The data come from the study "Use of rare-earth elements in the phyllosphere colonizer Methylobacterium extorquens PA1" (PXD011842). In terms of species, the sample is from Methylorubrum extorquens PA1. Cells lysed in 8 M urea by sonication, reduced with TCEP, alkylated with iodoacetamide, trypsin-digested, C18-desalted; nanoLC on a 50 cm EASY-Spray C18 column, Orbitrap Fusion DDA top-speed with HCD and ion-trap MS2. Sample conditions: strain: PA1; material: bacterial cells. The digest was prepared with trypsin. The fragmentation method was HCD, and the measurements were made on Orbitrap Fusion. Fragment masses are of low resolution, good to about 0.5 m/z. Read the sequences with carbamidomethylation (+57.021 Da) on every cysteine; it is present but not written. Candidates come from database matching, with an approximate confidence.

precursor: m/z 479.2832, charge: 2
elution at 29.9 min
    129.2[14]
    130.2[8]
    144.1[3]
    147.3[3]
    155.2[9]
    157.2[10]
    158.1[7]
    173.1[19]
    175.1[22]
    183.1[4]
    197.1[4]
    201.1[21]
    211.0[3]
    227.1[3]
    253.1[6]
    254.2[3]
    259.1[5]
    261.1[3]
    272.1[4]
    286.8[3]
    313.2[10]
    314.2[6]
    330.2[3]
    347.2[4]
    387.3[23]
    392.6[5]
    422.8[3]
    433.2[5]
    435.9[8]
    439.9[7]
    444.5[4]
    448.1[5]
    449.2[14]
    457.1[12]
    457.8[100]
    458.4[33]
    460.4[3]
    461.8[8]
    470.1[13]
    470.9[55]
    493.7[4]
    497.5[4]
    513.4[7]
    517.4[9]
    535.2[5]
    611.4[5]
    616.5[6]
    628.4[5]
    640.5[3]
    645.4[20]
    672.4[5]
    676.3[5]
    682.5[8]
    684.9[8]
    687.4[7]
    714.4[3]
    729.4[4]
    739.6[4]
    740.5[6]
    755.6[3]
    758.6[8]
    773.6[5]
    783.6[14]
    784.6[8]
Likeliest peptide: (carb)-LRQGLATR
ID confidence: 70%
Observed mass: 956.552 Da
Fragment ions:
  129.2 a1
  157.2 b1
  175.1 y1
  313.2 b2
  330.2 y3-NH3
  347.2 y3
  470.1 p-H2O++
  517.4 y5
  611.4 b5
  628.4 y6-NH3
  645.4 y6
  682.5 b6
  783.6 b7
  784.6 b7 M+1